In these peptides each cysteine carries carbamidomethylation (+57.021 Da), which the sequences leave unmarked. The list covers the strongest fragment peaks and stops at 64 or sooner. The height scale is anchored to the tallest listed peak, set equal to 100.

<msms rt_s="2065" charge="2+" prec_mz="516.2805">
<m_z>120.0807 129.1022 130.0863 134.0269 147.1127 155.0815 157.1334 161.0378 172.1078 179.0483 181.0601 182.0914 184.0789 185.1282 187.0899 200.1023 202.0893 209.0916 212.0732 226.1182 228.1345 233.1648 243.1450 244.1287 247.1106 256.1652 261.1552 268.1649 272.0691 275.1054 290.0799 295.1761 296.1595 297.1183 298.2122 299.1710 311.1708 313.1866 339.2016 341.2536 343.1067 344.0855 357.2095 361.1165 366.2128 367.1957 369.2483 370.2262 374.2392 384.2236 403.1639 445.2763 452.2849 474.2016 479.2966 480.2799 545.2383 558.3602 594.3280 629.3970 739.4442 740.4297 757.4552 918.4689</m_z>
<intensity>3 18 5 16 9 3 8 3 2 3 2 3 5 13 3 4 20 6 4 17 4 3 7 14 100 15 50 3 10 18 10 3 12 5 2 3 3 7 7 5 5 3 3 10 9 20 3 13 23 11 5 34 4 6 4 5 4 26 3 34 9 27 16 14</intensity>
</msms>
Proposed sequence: LCQ[+0.9840]ALAINK
Est. probability: 99%
Modified residues: deamidation on Q3; Calculated monoisotopic mass: 1030.5481 Da; Cleavages seen: 7 of 8; Protein match: DNA-3-methyladenine glycosylase (MPG, P29372); Residues: 221-229; Precursor neutral mass: 1030.546 Da; Stretches of unproven order: C2-Q3
Peak identities: 147.1127 [y1], 261.1552 [y2], 374.2392 [y3], 445.2763 [y4], 558.3602 [y5], 629.3970 [y6], 918.4689 [y8], 403.1639 [b3], 474.2016 [b4], 129.1022 [y1-H2O], 130.0863 [y1-NH3], 243.1450 [y2-H2O], 244.1287 [y2-NH3], 357.2095 [y3-NH3], 256.1652 [ALA internal], 298.2122 [LAI internal], 299.1710 [AIN internal], 361.1165 [CQ[+0.9840]A internal], 369.2483 [ALAI internal]

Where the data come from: Source organism: Homo sapiens. The proteins underwent trypsin digestion. Fragmentation mode: HCD.